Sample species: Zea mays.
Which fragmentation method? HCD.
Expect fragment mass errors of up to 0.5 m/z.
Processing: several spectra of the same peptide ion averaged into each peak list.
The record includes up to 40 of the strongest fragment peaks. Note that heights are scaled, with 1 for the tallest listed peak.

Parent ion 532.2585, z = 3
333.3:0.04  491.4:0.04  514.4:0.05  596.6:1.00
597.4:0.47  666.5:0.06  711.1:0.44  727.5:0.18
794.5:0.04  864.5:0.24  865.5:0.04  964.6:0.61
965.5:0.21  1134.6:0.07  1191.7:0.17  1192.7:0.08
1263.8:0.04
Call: SSSAAGGLTHEQFFR, 90%
Formula: C69H103N21O23
Calculated mass: 1593.7536 Da
Bond coverage: 5 of 14
Residues whose order the peaks leave open: S1-A4, G7-L8, T9-E11, Q12-R15
Annotated peaks: 333.3 b4 | 596.6 y10++ | 597.4 y4 | 711.1 y13++ or b14++ | 964.6 y7 | 965.5 y7 13C | 1134.6 y9 | 1191.7 y10 | 1192.7 y10 13C